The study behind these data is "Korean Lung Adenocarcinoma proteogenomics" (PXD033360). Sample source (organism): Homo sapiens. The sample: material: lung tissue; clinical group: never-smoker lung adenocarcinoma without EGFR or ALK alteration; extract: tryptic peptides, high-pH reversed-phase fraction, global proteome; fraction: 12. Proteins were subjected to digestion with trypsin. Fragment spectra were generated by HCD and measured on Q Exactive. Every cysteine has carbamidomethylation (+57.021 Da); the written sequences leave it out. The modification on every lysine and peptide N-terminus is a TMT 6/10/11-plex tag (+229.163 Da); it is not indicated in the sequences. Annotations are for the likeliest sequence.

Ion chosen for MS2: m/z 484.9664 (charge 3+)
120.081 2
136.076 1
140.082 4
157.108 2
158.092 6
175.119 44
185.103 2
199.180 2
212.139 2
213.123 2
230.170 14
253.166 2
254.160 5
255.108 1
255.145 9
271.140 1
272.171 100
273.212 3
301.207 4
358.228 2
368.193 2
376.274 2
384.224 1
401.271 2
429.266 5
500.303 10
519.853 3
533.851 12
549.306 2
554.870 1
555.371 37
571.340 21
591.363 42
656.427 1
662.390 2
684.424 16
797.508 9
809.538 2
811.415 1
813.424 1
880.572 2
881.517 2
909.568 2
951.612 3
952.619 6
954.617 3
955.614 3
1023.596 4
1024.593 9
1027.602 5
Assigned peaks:
157.108 → y1-H2O
158.092 → y1-NH3
175.119 → y1
230.170 → whole tag
254.160 → y2-H2O
255.145 → y2-NH3
271.140 → int GAAA
272.171 → y2
273.212 → a1
301.207 → b1
358.228 → b2
401.271 → a3
429.266 → b3
500.303 → b4
533.851 → b9^2
571.340 → b5
591.363 → b10^2
656.427 → a6
684.424 → b6
797.508 → b7
Best match: AGAAAILIRDPR - high
Formula: C61[13C]4H114N19[15N]O17; Precursor error: -0.1 ppm; Bonds covered: 10 of 11; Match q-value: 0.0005; From protein: Iron-sulfur cluster assembly factor IBA57, mitochondrial (IBA57, Q5T440); Order not fixed by the main ion series: I8-R9